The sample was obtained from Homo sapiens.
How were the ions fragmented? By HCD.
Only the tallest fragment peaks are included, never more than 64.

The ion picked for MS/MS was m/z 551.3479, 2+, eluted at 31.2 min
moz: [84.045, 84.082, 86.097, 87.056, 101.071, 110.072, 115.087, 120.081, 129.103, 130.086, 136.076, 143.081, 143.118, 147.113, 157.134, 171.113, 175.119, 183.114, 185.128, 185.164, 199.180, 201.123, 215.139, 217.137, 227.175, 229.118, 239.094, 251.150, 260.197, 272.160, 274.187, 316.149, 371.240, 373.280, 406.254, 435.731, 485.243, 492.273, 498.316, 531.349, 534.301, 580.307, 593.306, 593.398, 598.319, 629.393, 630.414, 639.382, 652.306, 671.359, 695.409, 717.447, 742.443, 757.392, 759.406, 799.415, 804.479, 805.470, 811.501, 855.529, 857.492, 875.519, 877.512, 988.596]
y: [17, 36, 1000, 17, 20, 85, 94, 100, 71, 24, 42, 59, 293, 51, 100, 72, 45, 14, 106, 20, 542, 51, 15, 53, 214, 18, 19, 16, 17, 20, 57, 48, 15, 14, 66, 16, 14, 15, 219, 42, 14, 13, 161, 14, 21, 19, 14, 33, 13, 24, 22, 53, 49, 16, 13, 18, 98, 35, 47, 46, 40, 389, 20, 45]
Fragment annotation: 147.11 -> y1+; 260.20 -> y2+; 373.28 -> y3+; 531.35 -> y5+; 630.41 -> y6+; 717.45 -> y7+; 804.48 -> y8+; 875.52 -> y9+; 988.60 -> y10+; 227.18 -> b2+; 129.10 -> y1-H2O+; 130.09 -> y1-NH3+; 199.18 -> a2+; 157.13 -> internal-IA-CO; 185.13 -> internal-IA; 215.14 -> internal-TI; 272.16 -> internal-IAS; 84.08 -> immonium K-NH3; 86.10 -> immonium L/I
Proposed peptide: IIASSVGTILK
Probability: 0.99
PTMs: none | Elemental formula: C50H92N12O15 | Precursor mass error: +0.7 ppm | Taxon: Homo sapiens | Measured neutral mass: 1100.681 Da | Stretches of unproven order: G7-T8